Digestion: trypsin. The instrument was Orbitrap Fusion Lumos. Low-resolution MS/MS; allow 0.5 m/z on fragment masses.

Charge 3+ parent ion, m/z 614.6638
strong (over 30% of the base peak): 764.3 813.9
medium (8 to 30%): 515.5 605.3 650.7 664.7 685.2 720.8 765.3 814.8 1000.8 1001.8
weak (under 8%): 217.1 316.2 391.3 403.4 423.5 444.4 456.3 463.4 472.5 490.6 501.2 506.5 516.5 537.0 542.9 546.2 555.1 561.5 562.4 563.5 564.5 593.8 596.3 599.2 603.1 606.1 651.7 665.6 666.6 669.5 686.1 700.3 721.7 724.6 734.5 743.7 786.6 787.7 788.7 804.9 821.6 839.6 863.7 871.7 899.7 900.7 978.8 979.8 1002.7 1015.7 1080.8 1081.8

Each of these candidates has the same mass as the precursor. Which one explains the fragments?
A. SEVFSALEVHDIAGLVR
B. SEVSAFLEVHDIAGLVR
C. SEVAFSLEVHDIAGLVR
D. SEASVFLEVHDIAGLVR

B fits best. Matched b and y ion counts: 15 for A, 17 for B, 14 for C and 13 for D.

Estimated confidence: confident, 99%
Annotated peaks: 813.9 (y15++), 764.3 (y14++), 685.2 (y12++), 720.8 (y13++), 515.5 (y5), 664.7 (b12++), 555.1 (y10++), 444.4 (y4), 700.3 (b13++), 490.6 (y9++), 217.1 (b2), 316.2 (b3), 734.5 (b7), 516.5 (y5 isotope), 456.3 (b5-H2O)